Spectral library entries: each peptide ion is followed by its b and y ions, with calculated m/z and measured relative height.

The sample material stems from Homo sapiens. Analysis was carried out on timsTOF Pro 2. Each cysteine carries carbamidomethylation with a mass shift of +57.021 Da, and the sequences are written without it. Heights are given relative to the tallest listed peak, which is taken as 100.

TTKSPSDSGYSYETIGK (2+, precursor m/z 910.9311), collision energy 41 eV
- (331.198) 89 <b3>
- (418.230) 100 <b4>
- (418.266) 37 <y4>
- (710.372) 53 <y6>
- (717.341) 42 <b7>
- (1017.489) 72 <y9>
- (1024.458) 29 <b10>
- (1104.521) 52 <y10>
- (1111.490) 50 <b11>
- (1403.596) 17 <b13>
- (1403.633) 7 <y13>
- (1490.665) 31 <y14>

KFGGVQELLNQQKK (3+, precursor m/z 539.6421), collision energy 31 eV
- (390.214) 100 <b4>
- (564.822) 88 <y9++>
- (614.356) 90 <y10++>
- (617.341) 65 <b6>
- (645.368) 42 <y5>
- (671.378) 78 <y12++>
- (746.383) 56 <b7>
- (758.452) 64 <y6>
- (859.467) 50 <b8>
- (871.536) 35 <y7>
- (1000.579) 25 <y8>

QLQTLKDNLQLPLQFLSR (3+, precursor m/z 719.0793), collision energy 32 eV
- (242.150) 19 <b2>
- (262.151) 19 <y2>
- (370.208) 12 <b3>
- (375.235) 14 <y3>
- (430.753) 29 <y7++>
- (471.256) 16 <b4>
- (487.295) 41 <y8++>
- (522.303) 28 <y4>
- (527.798) 20 <b9++>
- (584.340) 16 <b5>
- (591.828) 19 <b10++>
- (607.866) 24 <y10++>
- (648.370) 47 <b11++>
- (650.362) 29 <y5>
- (712.435) 14 <b6>
- (753.438) 14 <b13++>
- (763.446) 10 <y6>
- (786.449) 13 <y13++>
- (827.462) 11 <b7>
- (842.991) 24 <y14++>
- (860.499) 100 <y7>
- (891.001) 18 <b15++>
- (893.515) 18 <y15++>
- (941.505) 19 <b8>
- (957.544) 16 <y16++>
- (973.583) 29 <y8>
- (1014.086) 5 <y17++>
- (1054.589) 11 <b9>
- (1101.641) 24 <y9>
- (1182.648) 12 <b10>
- (1295.732) 7 <b11>

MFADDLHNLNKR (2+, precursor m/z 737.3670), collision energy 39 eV
- (279.116) 82 <b2>
- (303.214) 73 <y2>
- (350.153) 82 <b3>
- (417.257) 57 <y3>
- (465.180) 74 <b4>
- (580.207) 59 <b5>
- (644.384) 82 <y5>
- (781.443) 100 <y6>
- (830.350) 73 <b7>
- (894.527) 59 <y7>
- (944.393) 20 <b8>
- (1009.554) 52 <y8>
- (1124.581) 50 <y9>
- (1195.618) 42 <y10>
- (1299.615) 69 <b11>

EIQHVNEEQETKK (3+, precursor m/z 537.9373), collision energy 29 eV
- (505.298) 61 <y4>
- (633.357) 44 <y5>
- (685.339) 67 <y11++>
- (721.363) 55 <b6>
- (1005.485) 60 <y8>
- (1104.553) 100 <y9>

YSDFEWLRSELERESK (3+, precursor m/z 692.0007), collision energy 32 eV
- (234.145) 36 <y2>
- (251.103) 46 <b2>
- (363.187) 42 <y3>
- (366.130) 51 <b3>
- (489.249) 36 <y8++>
- (513.198) 15 <b4>
- (519.289) 22 <y4>
- (623.841) 59 <y10++>
- (642.241) 43 <b5>
- (648.331) 33 <y5>
- (657.293) 54 <b10++>
- (716.881) 91 <y11++>
- (761.415) 5 <y6>
- (781.402) 41 <y12++>
- (854.936) 100 <y13++>
- (856.407) 58 <b13++>
- (912.450) 35 <y14++>
- (920.929) 45 <b14++>
- (955.966) 53 <y15++>
- (977.490) 42 <y8>

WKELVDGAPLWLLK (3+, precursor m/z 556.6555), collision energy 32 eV
- (260.197) 45 <y2>
- (385.252) 63 <y6++>
- (444.224) 60 <b3>
- (557.308) 38 <b4>
- (559.360) 60 <y4>
- (656.377) 18 <b5>
- (672.444) 55 <y5>
- (741.440) 68 <y13++>
- (769.497) 100 <y6>
- (828.425) 24 <b7>
- (840.534) 48 <y7>
- (897.556) 17 <y8>
- (899.462) 25 <b8>
- (1012.583) 47 <y9>
- (1109.599) 32 <b10>

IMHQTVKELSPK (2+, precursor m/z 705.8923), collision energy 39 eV
- (244.166) 46 <y2>
- (382.191) 100 <b3>
- (510.249) 70 <b4>
- (573.324) 19 <y5>
- (701.419) 9 <y6>
- (710.365) 10 <b6>
- (800.488) 41 <y7>
- (901.535) 62 <y8>
- (1029.594) 48 <y9>
- (1080.587) 9 <b9>
- (1166.653) 22 <y10>
- (1167.619) 69 <b10>

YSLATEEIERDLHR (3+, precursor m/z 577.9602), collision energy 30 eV
- (251.103) 25 <b2>
- (364.187) 11 <b3>
- (413.220) 43 <y6++>
- (425.262) 19 <y3>
- (435.224) 30 <b4>
- (469.762) 30 <y7++>
- (534.283) 48 <y8++>
- (540.289) 29 <y4>
- (598.805) 29 <y9++>
- (649.328) 32 <y10++>
- (684.847) 60 <y11++>
- (696.390) 8 <y5>
- (741.389) 100 <y12++>
- (784.905) 95 <y13++>
- (1067.559) 21 <y8>